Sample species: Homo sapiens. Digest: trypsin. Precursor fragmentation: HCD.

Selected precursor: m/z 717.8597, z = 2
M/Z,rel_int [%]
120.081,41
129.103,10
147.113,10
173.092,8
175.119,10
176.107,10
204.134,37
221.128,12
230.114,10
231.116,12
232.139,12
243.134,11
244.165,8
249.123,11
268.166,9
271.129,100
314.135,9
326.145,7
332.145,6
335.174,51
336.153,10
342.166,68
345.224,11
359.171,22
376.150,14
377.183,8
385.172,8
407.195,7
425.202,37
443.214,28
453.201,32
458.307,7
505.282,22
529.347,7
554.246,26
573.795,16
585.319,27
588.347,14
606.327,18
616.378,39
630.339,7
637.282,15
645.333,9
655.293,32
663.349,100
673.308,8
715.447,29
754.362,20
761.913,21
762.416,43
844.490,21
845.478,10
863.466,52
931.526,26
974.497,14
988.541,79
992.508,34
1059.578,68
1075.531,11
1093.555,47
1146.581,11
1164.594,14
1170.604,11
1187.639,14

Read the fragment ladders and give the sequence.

Precursor m/z 717.8597, charge 2+, neutral mass 1433.705 Da.

y ladder, read from the C-terminal end, beginning with water plus a proton (19.018):
y1 147.113: +128.095 = K
y2 204.134: +57.021 = G
y3 335.174: +131.040 = M
y5 505.282: +170.108 = a gap that fits A + V, or G + L/I (order open)
y6 606.327: +101.045 = T
y7 663.349: +57.022 = G
y8 762.416: +99.067 = V
y9 863.466: +101.050 = T
y10 992.508: +129.042 = E
y11 1093.555: +101.047 = T
y12 1164.594: +71.039 = A
What remains between the final y ion and the whole peptide (MH+)? 270.12 = residues not identified by this step

b ions read from the N-terminal end; the starting point is a proton (1.007):
b 271.129: +270.122 = residues not identified by this step
b 342.166: +71.037 = A
b 443.214: +101.048 = T
b 673.308: +230.094 = a gap that fits E + T, or M + V (order open)

So far the sequence reads (270.122 Da)ATETVGT(170.108 Da)MGK, with masses in place of the unread parts.

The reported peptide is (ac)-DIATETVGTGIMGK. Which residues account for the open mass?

(ac)-DI weighs 270.122, for the gap of 270.122.
GI weighs 170.106, for the gap of 170.108.
The peptide's calculated mass is 1433.707 Da.

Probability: 99%
Explained peaks: y1 +K 147.113, y2 +G 204.134, y3 +M 335.174, y5 +GI 505.282, y6 +T 606.327, y7 +G 663.349, y8 +V 762.416, y9 +T 863.466, y10 +E 992.508, y11 +T 1093.555, y12 +A 1164.594, b2 +(ac)-DI 271.129, b3 +A 342.166, b4 +T 443.214, b6 +ET 673.308, y1-H2O 129.103, y7-H2O 645.333, y10-H2O 974.497, y12-H2O 1146.581, y12-H2O²⁺ 573.795, y13-H2O²⁺ 630.339, b4-H2O 425.202, b5-H2O 554.246, b6-H2O 655.293, b7-H2O 754.362, a2 243.134, internal AT 173.092, internal TET-H2O 314.135, internal TET 332.145